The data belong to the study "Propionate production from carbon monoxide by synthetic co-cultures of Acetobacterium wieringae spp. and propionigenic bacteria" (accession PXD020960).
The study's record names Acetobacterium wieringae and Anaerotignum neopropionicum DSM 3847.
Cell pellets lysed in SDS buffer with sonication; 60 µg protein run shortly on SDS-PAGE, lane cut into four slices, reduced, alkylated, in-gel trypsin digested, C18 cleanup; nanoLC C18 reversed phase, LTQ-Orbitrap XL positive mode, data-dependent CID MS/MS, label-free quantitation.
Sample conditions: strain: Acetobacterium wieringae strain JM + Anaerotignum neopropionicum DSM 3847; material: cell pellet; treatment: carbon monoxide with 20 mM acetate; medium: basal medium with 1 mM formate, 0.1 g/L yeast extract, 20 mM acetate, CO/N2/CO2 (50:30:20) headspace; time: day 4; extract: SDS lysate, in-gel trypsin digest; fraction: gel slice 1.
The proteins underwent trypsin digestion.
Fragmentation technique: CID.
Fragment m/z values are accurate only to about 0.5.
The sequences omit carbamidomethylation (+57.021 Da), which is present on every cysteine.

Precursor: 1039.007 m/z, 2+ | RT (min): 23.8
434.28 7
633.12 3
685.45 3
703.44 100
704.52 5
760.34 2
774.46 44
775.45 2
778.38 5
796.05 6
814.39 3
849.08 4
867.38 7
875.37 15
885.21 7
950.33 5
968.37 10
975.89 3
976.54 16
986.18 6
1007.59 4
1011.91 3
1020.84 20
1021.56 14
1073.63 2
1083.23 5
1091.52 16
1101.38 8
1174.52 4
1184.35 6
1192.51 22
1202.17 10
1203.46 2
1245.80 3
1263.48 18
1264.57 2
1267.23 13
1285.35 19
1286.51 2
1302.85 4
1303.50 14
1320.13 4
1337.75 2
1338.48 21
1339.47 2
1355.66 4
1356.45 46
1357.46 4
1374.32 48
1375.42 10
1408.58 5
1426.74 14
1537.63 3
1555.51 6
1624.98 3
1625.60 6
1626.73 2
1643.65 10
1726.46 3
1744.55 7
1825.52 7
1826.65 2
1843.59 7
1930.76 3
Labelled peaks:
434.28,y(4)
703.44,y(7) +PTA
774.46,y(8) +A
875.37,y(9) +T
976.54,y(10) +T
1091.52,y(11) +D
1192.51,y(12) +T
1263.48,y(13) +A
1426.74,y(14) +Y
778.38,y(15) 2+ +E
814.39,b(7)
885.21,b(8) +A
986.18,b(9) +T
1101.38,b(10) +D
1202.17,b(11) +T
1303.50,b(12) +T
1374.32,b(13) +A
1643.65,b(16) +PTA
1744.55,b(17) +T
1843.59,b(18) +V
1930.76,b(19) +S
685.45,y(7)-H2O
1408.58,y(14)-H2O
1537.63,y(15)-H2O
633.12,b(6)-H2O
867.38,b(8)-H2O
968.37,b(9)-H2O
1083.23,b(10)-H2O
1184.35,b(11)-H2O
1285.35,b(12)-H2O
1356.45,b(13)-H2O
1625.60,b(16)-H2O
704.52,y(7) iso1
775.45,y(8) iso1
1264.57,y(13) iso1
1286.51,b(12)-H2O iso1
1357.46,b(13)-H2O iso1
1375.42,b(13) iso1
1626.73,b(16)-H2O iso1
Possible peptides:
- ATTTFEYATDTTAPTATVSK 0.99
Modified residues: none
Calculated monoisotopic mass: 2075.9899 Da
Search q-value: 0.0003
Neutral mass: 2075.999 Da
Stretches of unproven order: A1-F5, P14-A16